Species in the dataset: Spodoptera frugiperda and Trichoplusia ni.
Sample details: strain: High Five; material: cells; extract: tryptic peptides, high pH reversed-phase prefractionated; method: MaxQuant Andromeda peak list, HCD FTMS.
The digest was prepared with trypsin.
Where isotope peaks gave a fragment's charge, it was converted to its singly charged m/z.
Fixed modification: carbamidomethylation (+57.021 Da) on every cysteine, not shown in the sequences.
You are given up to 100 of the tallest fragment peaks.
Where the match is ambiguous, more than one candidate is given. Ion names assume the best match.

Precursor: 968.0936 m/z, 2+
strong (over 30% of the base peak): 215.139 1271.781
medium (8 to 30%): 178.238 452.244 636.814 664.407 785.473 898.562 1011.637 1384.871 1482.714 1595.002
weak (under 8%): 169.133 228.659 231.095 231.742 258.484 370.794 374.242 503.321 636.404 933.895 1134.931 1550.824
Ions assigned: 374.242: y3, 1271.781: y11, 636.404: y11(2+), 1384.871: y12, 1595.002: y14, 664.407: b7
Putative peptide: VSGPPILPPHLLQVILNK [tentative, 60%] or other [tentative, 40%]